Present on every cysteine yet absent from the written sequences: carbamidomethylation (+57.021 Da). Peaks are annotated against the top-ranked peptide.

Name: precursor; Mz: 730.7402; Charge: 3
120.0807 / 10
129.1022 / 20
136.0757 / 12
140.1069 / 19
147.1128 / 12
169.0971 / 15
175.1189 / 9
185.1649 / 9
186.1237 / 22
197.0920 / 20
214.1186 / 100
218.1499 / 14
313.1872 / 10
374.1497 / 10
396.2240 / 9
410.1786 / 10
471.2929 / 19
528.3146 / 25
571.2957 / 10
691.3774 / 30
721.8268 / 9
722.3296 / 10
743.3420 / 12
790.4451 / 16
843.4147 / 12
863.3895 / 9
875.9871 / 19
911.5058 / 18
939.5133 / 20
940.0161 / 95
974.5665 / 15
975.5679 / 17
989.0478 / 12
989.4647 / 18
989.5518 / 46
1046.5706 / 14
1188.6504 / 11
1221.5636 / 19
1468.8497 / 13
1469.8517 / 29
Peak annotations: 147.1128 -> y1, 218.1499 -> y2, 471.2929 -> y5, 528.3146 -> y6, 691.3774 -> y7, 790.4451 -> y8, 974.5665 -> y9, 1468.8497 -> y13, 939.5133 -> y18(2+), 989.0478 -> y19(2+), 214.1186 -> b2, 313.1872 -> b3, 129.1022 -> y1-H2O, 197.0920 -> b2-NH3, 186.1237 -> a2, 396.2240 -> int. PNK[Propionyl], 136.0757 -> Y immonium, 975.5679 -> y9 iso1
Call: VNVGAGSHPNK[Propionyl]VK[Propionyl]VYGPGVAK, 85%
Chemical formula: C99H160N28O28; Theoretical neutral mass: 2189.1957 Da; Error: +1.4 ppm; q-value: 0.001; Protein's organism: Homo sapiens

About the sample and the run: Species listed for the study: Escherichia coli and Homo sapiens. Sample details: strain: A549; material: cells; treatment: no fixation; dose: 1 mM labeling reagent; time: 30 min labeling; medium: Ham's F-12K with 10% FBS. Peptides were produced with trypsin as the protease. Precursors were fragmented using HCD; instrument: Orbitrap Eclipse.